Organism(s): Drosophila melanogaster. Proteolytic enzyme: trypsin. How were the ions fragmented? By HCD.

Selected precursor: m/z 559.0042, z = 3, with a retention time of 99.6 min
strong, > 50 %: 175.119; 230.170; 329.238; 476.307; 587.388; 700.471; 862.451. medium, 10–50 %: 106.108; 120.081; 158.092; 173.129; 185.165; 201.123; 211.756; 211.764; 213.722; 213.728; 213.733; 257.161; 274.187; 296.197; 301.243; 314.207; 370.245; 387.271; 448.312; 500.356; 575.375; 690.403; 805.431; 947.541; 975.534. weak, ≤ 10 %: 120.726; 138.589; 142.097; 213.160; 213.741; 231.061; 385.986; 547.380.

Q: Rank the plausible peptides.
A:
1. [+229.1629]-VFVDDGLISLIVR | high, 99%

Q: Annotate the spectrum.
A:
m/z 120.081: imm. F
m/z 158.092: y1-NH3+
m/z 173.129: int(IS-CO)
m/z 175.119: y1+
m/z 185.165: int(IV-CO)
m/z 201.123: int(IS)
m/z 213.160: int(IV)
m/z 230.170: tag ion
m/z 231.061: int(DD)
m/z 257.161: y2-NH3+
m/z 274.187: y2+
m/z 296.197: int(LIS-H2O)
m/z 301.243: a1+
m/z 314.207: int(LIS)
m/z 329.238: b1+
m/z 370.245: y3-NH3+
m/z 387.271: y3+
m/z 448.312: a2+
m/z 476.307: b2+
m/z 500.356: y4+
m/z 547.380: a3+
m/z 575.375: b3+
m/z 587.388: y5+
m/z 690.403: b4+
m/z 700.471: y6+
m/z 805.431: b5+
m/z 862.451: b6+
m/z 947.541: a7+
m/z 975.534: b7+

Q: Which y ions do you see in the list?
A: y1, y2, y3, y4, y5 and y6.

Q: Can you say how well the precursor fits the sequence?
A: Theoretical m/z 559.0046; mass error -0.7 ppm.